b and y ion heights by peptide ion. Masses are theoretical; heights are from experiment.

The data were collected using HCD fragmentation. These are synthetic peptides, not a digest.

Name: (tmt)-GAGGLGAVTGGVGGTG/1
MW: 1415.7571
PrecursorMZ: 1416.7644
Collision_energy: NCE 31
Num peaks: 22
287.192 7 b1
358.229 15 b2
390.198 2 y5
415.250 11 b3
447.220 2 y6
472.272 21 b4
504.241 3 y7
585.356 37 b5
605.289 5 y8
642.377 40 b6
704.357 2 y9
713.414 100 b7
812.483 92 b8
832.416 1 y11
913.530 47 b9
970.552 23 b10
1027.573 46 b11
1059.543 2 y14
1126.642 40 b12
1183.663 16 b13
1240.685 10 b14
1341.732 8 b15

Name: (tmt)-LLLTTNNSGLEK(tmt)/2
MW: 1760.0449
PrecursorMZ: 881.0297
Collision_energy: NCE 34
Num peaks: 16
343.254 100 b1
376.276 58 y1
456.338 77 b2
505.318 18 y2
569.422 42 b3
618.402 5 y3
670.470 17 b4
675.424 11 y4
762.456 9 y5
771.518 5 b5
876.499 8 y6
885.561 5 b6
990.542 9 y7
999.604 5 b7
1086.636 2 b8
1091.589 6 y8

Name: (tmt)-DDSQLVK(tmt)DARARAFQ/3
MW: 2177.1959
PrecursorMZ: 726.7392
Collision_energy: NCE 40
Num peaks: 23
147.076 43 y1
294.145 15 y2
345.197 46 b1
410.233 100 y7^2
460.224 88 b2
467.746 4 y8^2
521.283 8 y4
547.256 17 b3
592.320 24 y5
622.866 16 b7^2
675.315 51 b4
680.380 80 b8^2
695.909 5 y10^2
715.898 8 b9^2
748.421 4 y6
752.451 7 y11^2
788.399 32 b5
819.458 44 y7
829.467 11 b11^2
859.997 32 y13^2
887.467 22 b6
917.510 30 y14^2
1359.752 10 b8

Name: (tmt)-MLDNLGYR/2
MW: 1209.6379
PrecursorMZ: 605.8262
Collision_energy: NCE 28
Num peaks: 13
175.119 31 y1
361.211 20 b1
395.204 3 y3
474.295 7 b2
508.288 13 y4
589.322 98 b3
622.331 100 y5
703.365 16 b4
737.358 7 y6
816.449 12 b5
850.442 14 y7
873.470 26 b6
1036.533 14 b7